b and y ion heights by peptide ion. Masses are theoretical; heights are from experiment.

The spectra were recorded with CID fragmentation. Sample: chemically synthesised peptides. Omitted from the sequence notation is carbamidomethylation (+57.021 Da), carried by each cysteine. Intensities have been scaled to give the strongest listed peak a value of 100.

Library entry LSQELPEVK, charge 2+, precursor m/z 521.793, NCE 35
[929.494,14] y8
[896.472,13] b8
[842.462,32] y7
[797.404,12] b7
[714.403,56] y6
[668.361,1] b6
[585.361,35] y5
[571.309,38] b5
[472.277,100] y4
[465.251,20] y8^2+
[458.225,21] b4
[421.735,93] y7^2+
[375.224,3] y3
[329.182,5] b3
[246.181,11] y2
[201.123,8] b2

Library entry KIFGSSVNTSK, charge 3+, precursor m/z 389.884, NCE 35
[620.340,18] b6
[548.304,18] y5
[533.308,12] b5
[463.733,6] y9^2+
[449.235,100] y4
[417.229,6] b8^2+
[360.208,24] b7^2+
[318.172,12] y6^2+
[274.656,12] y5^2+
[225.121,6] y4^2+

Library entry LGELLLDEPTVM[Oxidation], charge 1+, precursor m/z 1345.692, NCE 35
[1232.608,1] y11
[1180.646,100] b11
[1175.586,2] y10
[1081.578,10] b10
[1046.544,4] y9
[980.530,2] b9
[933.460,7] y8
[883.477,44] b8
[820.376,10] y7
[754.435,11] b7
[707.292,6] y6
[639.408,7] b6
[592.265,8] y5
[526.324,5] b5
[463.222,28] y4
[413.239,1] b4

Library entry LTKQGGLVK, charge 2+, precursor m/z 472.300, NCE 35
[830.509,7] y8
[797.488,20] b8
[729.462,51] y7
[698.420,9] b7
[601.367,56] y6
[585.336,8] b6
[528.314,2] b5
[416.287,86] y4
[399.248,8] b8^2+
[365.235,100] y7^2+
[359.265,5] y3
[349.713,2] b7^2+
[343.234,5] b3
[301.187,2] y6^2+
[246.181,8] y2
[215.139,10] b2
[147.113,8] y1

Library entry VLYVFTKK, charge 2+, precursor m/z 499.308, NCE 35
[898.540,9] y7
[851.503,2] b7
[785.456,100] y6
[723.408,2] b6
[622.360,39] b5
[523.324,31] y4
[475.292,4] b4
[449.773,32] y7^2+
[393.231,42] y6^2+
[376.223,19] b3
[275.208,1] y2
[213.160,27] b2
[147.113,1] y1